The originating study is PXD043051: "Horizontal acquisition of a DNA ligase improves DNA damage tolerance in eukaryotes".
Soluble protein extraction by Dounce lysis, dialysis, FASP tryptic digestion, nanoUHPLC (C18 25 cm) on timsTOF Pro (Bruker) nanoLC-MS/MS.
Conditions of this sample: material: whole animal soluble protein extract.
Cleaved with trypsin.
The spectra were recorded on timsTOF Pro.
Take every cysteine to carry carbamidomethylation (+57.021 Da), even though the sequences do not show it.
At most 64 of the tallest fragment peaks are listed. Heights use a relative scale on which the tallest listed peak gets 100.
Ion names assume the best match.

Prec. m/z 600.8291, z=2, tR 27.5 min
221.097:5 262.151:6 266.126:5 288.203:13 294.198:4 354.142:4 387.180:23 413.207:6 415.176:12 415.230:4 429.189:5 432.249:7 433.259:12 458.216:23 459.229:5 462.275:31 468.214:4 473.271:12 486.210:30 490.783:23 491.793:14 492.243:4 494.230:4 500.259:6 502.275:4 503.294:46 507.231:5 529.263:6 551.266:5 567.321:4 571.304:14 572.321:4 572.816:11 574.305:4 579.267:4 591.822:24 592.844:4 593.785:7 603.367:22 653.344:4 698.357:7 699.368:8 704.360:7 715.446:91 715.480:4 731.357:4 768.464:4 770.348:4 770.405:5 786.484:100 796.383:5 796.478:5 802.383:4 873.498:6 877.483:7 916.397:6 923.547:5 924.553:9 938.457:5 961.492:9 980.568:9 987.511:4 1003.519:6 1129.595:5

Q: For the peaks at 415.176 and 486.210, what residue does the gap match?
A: Difference 71.034, in line with alanine (A) (residue mass 71.037).

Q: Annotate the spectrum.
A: y2 +SR at 262.151 | y4 +GI at 432.249 | y5 +A at 503.294 | y7 +LV at 715.446 | y8 +A at 786.484 | y9 +H at 923.547 | y9^2+ at 462.275 | y10 +G at 980.568 | y10^2+ at 490.783 | y11^2+ +Y at 572.321 | b4 at 415.176 | b5 +A at 486.210 | b7 +LV at 698.357 | y4-NH3 at 415.230 | y8-H2O at 768.464 | a4 at 387.180 | a5 at 458.216 | prec-H2O^2+ at 591.822 | GHA internal at 266.126 | YGHA internal at 429.189

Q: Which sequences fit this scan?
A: GYGHALVAGISR [high]